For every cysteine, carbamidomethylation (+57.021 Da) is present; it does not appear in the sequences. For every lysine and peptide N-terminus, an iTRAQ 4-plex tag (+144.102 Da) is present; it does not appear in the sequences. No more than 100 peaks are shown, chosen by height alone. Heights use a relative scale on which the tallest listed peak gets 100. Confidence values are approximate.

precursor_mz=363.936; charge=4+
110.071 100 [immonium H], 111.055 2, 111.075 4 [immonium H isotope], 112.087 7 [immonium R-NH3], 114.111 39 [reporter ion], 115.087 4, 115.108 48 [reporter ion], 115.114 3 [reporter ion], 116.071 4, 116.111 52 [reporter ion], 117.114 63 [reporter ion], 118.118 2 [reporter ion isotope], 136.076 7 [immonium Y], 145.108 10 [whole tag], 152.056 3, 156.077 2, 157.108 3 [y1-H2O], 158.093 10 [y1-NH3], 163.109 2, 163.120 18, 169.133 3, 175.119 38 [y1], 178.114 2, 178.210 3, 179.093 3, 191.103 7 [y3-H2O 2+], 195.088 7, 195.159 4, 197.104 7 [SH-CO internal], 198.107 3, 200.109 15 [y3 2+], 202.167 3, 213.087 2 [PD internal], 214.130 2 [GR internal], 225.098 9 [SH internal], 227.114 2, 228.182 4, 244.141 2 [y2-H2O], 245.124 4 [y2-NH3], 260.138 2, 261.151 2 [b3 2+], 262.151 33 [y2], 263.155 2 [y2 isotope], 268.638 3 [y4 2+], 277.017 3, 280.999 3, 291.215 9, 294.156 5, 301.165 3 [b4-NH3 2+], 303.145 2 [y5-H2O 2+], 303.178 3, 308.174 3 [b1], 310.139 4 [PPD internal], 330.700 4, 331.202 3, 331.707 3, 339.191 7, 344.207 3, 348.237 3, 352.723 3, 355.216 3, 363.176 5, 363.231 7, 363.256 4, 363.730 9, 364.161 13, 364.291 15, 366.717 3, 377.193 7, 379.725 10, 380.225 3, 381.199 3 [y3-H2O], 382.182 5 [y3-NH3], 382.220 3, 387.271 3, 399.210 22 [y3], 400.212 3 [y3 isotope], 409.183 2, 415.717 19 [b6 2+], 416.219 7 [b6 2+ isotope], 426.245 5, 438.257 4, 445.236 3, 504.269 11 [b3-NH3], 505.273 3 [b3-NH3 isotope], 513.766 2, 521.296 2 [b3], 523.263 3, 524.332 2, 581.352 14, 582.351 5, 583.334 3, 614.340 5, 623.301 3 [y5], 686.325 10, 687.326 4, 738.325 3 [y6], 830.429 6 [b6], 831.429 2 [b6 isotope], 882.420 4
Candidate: YGRPPDSHHSR, probability 99%
Modified residues: only the fixed ones
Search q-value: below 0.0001
Source protein: Serine/arginine-rich splicing factor 2 (Srsf2, Q62093)
Protein positions: 92-102
Organism: Mus musculus

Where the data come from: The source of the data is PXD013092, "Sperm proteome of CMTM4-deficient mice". Organism: Mus musculus. The sample: material: sperm; itraq mix: Cmtm4 knockout and wild type. Digestion: trypsin. MS instrument: Q Exactive.